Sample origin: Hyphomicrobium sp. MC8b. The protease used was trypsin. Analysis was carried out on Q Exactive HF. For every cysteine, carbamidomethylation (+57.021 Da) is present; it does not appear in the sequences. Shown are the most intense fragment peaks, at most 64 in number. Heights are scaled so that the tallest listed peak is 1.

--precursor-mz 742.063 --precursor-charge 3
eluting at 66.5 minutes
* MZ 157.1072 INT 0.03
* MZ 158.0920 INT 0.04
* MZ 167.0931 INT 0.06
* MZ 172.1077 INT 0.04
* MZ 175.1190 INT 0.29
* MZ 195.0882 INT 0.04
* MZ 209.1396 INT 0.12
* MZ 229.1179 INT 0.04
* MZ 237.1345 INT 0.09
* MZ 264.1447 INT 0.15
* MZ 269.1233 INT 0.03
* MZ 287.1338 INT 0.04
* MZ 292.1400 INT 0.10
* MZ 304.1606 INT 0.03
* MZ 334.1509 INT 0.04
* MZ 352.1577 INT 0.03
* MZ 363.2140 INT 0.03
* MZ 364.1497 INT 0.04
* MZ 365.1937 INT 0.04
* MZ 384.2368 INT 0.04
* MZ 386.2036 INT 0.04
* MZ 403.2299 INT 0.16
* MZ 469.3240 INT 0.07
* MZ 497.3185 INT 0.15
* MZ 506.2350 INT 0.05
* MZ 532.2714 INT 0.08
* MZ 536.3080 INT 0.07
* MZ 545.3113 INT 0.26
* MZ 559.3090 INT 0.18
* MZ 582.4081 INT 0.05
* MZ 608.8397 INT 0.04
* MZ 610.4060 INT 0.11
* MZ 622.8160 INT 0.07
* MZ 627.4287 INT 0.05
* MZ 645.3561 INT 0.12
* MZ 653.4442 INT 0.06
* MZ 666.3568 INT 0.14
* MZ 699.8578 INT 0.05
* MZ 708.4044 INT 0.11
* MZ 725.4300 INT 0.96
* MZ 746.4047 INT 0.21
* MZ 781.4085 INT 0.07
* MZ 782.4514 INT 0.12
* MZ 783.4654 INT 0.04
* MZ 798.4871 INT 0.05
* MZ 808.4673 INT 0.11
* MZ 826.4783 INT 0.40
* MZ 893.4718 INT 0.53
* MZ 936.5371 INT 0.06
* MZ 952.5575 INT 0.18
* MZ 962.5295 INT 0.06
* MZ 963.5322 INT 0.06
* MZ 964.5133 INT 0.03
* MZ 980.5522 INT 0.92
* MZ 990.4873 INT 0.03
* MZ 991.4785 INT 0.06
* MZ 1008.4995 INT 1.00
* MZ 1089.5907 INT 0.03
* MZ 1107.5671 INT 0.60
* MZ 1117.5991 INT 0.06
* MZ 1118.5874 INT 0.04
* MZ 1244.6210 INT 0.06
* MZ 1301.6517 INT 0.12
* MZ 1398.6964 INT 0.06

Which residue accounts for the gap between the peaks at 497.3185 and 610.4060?
With a residue mass of 113.0841, leucine or isoleucine (L/I) matches the gap of 113.0875.

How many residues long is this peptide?
A total of 19 residues.

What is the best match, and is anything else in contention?
  RLNIIDTPGHVDFTIEVER, confident, 99%

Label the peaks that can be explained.
mz,ion
157.1072,y1-H2O
158.0920,y1-NH3
167.0931,internal GH-CO
175.1190,y1
195.0882,internal GH
209.1396,internal HV-CO
229.1179,internal ID
237.1345,internal HV
287.1338,y2-NH3
292.1400,internal PGH
304.1606,y2
364.1497,internal DFT
365.1937,y6-NH3 2+
384.2368,b3
386.2036,y3-NH3
403.2299,y3
469.3240,a4
497.3185,b4
506.2350,internal PGHVD
532.2714,y4
559.3090,b10 2+
582.4081,a5
608.8397,b11 2+
610.4060,b5
622.8160,y10 2+
645.3561,y5
666.3568,b12 2+
699.8578,y12 2+
708.4044,b6-NH3
725.4300,b6
746.4047,y6
781.4085,b14-H2O 2+
798.4871,a7
808.4673,b7-H2O
826.4783,b7
893.4718,y7
952.5575,a9
963.5322,b9-NH3
980.5522,b9
990.4873,y8-H2O
991.4785,y8-NH3
1008.4995,y8
1107.5671,y9
1244.6210,y10
1301.6517,y11
1398.6964,y12

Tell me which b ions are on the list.
b3, b4, b5, b6, b7, b9, b10, b11 and b12.

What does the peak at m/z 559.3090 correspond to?
The peak at m/z 559.3090 comes from b10 2+, that is, the first 10 residues (RLNIIDTPGH), charge 2+.